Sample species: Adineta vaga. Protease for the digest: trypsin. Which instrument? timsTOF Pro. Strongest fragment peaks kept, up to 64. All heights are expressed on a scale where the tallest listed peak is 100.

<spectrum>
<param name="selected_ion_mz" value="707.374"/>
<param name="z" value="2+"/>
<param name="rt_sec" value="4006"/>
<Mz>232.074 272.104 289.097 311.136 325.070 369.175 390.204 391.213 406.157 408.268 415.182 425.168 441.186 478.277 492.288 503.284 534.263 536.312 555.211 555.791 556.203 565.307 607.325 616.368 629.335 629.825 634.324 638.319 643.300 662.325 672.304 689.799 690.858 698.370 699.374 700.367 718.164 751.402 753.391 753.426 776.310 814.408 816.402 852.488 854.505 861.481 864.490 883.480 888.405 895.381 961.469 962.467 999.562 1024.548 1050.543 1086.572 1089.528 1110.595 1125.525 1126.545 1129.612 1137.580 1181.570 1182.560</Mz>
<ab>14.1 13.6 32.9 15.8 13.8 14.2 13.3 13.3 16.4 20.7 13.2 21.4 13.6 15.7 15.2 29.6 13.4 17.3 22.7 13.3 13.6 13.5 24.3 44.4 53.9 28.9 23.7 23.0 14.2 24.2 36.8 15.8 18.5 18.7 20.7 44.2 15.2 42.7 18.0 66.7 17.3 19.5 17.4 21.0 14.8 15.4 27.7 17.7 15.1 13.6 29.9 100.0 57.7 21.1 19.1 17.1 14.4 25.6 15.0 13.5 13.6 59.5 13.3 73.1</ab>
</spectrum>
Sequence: GVEQ(deam)FVHLLNEK - strong, 95%
Formula: C64H100N16O20
Theoretical neutral mass: 1412.7300 Da
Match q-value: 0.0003
Precursor neutral mass: 1412.733 Da
Order taken from the database: G1-V2, E3-Q4, N10-E11
Fragment ions:
  390.204 y(3)
  503.284 y(4)
  616.368 y(5)
  753.426 y(6)
  852.488 y(7)
  999.562 y(8)
  629.335 y(10)++
  415.182 b(4)
  1024.548 b(9)
  634.324 b(11)++
  1110.595 y(9)-H2O
  555.791 y(9)-H2O++
  643.300 b(6)-H2O
  698.370 precursor-H2O++
  478.277 HLLN internal